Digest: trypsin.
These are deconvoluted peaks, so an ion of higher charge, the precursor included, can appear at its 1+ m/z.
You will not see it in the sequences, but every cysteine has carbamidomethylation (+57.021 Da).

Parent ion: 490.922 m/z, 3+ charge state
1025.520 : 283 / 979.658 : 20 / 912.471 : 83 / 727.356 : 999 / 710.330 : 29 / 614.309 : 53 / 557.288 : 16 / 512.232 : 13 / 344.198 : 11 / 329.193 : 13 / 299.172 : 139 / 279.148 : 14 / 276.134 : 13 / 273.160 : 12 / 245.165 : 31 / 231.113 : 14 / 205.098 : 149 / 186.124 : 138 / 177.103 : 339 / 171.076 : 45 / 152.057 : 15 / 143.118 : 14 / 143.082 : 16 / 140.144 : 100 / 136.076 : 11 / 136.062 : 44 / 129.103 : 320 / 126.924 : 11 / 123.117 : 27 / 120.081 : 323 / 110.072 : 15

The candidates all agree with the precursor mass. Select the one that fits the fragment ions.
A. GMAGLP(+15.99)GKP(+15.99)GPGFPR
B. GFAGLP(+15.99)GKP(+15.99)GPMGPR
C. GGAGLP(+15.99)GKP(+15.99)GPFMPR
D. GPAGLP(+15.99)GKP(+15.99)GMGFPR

The answer is GFAGLP(+15.99)GKP(+15.99)GPMGPR, option B.

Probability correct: 0.90
Assignments: 120.081 (imm(F)) | 143.082 (P(+15.99)G-CO internal) | 171.076 (P(+15.99)G internal) | 177.103 (a2+) | 186.124 (GK internal) | 205.098 (b2+) | 276.134 (b3+) | 279.148 (y5++) | 299.172 (P(+15.99)GK internal) | 329.193 (y3+) | 557.288 (y5+) | 614.309 (y6+) | 710.330 (y7-NH3+) | 727.356 (y7+) | 912.471 (y9+) | 1025.520 (y10+)